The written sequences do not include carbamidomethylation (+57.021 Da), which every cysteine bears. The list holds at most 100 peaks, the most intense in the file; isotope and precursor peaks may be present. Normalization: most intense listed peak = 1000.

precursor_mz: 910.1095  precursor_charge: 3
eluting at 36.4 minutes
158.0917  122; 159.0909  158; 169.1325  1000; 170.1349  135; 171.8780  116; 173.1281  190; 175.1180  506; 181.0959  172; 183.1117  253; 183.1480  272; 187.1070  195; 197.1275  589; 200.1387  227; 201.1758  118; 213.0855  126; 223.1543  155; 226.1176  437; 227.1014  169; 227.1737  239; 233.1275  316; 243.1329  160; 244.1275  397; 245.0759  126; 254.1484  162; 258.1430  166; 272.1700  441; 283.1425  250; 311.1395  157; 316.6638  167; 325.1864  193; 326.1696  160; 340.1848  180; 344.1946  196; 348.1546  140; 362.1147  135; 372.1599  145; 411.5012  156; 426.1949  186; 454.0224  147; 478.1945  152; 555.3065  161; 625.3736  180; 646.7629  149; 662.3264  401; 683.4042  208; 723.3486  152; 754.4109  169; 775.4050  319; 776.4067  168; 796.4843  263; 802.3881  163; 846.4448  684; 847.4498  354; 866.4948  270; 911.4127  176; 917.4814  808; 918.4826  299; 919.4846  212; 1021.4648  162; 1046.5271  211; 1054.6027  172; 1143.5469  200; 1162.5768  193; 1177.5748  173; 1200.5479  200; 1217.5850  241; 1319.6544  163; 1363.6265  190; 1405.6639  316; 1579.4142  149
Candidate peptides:
  VADKPIEIM[+15.9949]YFSTGNEAALM[+31.9898]VQPR (0.40)
  something unlisted (0.60)
Peaks accounted for: 175.1180 y(1), 272.1700 y(2), 662.3264 y(5), 775.4050 y(6), 846.4448 y(7), 917.4814 y(8), 1046.5271 y(9), 1217.5850 y(11), 1405.6639 y(13), 866.4948 b(8), 158.0917 y(1)-NH3, 1143.5469 y(10)-NH3, 258.1430 a(3), 325.1864 internal VQP, 340.1848 internal PIE, 348.1546 internal ALM[+31.9898], 776.4067 y(6) iso1, 847.4498 y(7) iso1, 918.4826 y(8) iso1, 919.4846 y(8) iso2

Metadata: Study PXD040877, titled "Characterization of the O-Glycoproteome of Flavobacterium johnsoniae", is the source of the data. The sample was prepared from Flavobacterium johnsoniae UW101. The sample: strain: UW101; material: soluble fraction; extract: SDS-PAGE gel bands, trypsin digest. The digesting enzyme was trypsin. MS used: Orbitrap Fusion Lumos.